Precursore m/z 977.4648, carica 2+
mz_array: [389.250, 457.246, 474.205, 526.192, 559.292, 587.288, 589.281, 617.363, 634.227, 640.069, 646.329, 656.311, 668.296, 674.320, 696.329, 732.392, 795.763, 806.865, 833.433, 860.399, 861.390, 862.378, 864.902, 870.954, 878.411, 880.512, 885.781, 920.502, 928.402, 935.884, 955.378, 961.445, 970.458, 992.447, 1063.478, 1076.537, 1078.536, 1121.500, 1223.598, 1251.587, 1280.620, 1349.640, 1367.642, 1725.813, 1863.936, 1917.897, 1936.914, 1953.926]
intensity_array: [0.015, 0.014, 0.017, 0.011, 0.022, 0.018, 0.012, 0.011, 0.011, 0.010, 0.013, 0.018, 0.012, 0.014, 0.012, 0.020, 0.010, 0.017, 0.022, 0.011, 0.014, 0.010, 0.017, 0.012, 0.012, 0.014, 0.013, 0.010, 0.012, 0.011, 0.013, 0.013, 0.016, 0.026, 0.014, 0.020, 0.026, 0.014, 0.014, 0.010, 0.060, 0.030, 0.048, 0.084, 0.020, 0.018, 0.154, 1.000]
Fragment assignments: {"y_2": 389.250, "y_4": 617.363, "y_5": 732.392, "y_6": 833.433, "y_8": 1076.537, "y_9": 1223.598, "y_10": 1280.620, "y_11": 1367.642, "y_13²⁺": 806.865, "y_14": 1725.813, "b_5": 587.288, "b_6": 674.320, "b_8": 878.411, "b_9": 992.447, "b_10": 1121.500, "y_11-H2O": 1349.640, "b_6-H2O": 656.311, "b_8-H2O": 860.399, "b_8-NH3": 861.390, "a_5": 559.292, "a_6": 646.329, "precursor": 1953.926, "internal DINM": 474.205}
Best candidate: IDINMSGFNETDDLK(+86.04)R, probability 90%
Molecular formula: C82H132N22O31S | Calculated mass: 1952.9150 Da | Error: +0.0 ppm | Matched intensity: 76% | Cleavages seen: 11 of 15 | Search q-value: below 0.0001 | Source protein: Plastin-3 (Pls3, Q99K51) | Neutral mass: 1952.915 Da | Order taken from the database: I1-D2, N4-M5, D13-L14, K15-R16

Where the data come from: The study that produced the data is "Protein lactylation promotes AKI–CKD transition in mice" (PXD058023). The sample was obtained from Mus musculus. Sample conditions: material: kidney. The protease here was trypsin. MS/MS acquired on timsTOF Pro. Note that fragments of known charge are reported as if singly charged.